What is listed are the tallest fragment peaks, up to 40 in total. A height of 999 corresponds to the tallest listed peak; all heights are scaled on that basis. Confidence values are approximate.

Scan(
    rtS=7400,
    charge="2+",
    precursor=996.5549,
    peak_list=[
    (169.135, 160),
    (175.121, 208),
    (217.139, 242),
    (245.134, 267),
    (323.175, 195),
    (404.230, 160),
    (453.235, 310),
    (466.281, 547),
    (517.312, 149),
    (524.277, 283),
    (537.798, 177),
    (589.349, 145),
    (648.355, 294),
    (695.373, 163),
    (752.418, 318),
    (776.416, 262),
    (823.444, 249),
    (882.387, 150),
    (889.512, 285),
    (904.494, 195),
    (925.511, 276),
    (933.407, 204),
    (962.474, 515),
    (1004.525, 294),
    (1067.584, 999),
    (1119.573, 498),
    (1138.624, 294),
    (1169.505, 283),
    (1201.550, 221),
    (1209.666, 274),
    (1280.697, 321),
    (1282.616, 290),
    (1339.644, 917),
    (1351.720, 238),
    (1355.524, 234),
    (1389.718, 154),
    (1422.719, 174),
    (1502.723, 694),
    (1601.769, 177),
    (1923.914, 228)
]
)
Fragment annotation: y1 (175.121), y4 (466.281), y11 (1138.624), y12 (1209.666), y13 (1280.697), y14 (1351.720), b11 (925.511), b13 (1067.584), b8-NH3 (695.373)
Top hit: SVLQAAAAAAAAASMQLPPPR
Probability: 0.90
Next best: nothing close
PTMs: none; Precursor error: +16.6 ppm; Intensity explained: 28%; Backbone bonds with an ion: 8 of 20; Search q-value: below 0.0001; From protein: TOX high mobility group box family member 4 (TOX4, O94842); Residues: 422-442; Organism: Homo sapiens; Residues the ladder does not order: S1-A7, S14-L17

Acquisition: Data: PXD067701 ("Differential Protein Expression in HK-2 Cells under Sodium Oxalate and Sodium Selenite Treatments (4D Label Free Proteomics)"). Sample organism: Homo sapiens. Sample conditions: strain: HK-2; material: cells. The proteins were cleaved with trypsin. Instrument: Q Exactive, HCD.